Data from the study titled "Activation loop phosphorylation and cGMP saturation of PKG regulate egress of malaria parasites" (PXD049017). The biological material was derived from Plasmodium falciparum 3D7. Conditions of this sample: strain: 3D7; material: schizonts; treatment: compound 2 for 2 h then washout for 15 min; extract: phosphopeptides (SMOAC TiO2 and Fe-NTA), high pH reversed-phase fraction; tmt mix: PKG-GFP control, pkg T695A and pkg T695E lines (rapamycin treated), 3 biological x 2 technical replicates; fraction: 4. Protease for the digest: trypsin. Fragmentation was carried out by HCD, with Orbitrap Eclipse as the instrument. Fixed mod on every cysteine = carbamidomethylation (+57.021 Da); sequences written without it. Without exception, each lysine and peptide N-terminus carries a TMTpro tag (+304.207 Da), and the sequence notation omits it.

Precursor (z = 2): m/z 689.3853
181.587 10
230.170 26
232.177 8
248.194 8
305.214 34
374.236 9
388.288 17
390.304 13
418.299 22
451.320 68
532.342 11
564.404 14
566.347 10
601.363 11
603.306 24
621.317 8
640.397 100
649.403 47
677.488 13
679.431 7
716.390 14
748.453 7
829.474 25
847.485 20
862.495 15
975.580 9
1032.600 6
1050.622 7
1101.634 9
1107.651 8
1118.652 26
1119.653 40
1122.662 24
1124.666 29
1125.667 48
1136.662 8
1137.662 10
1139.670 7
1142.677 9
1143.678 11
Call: S(+79.97)GGDIIK - almost certain, 99%
Modifications: phosphorylation on S1
Formula: C45[13C]14H103N10[15N]4O20P
Matched intensity: 37%
Cleavages seen: 3 of 6
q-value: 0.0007
Peak annotations: 305.214 tag ion | 451.320 y1 | 564.404 y2 | 603.306 b4-H3PO4 | 640.397 prec-H3PO4^2 | 677.488 y3 | 716.390 b5-H3PO4 | 829.474 b6-H3PO4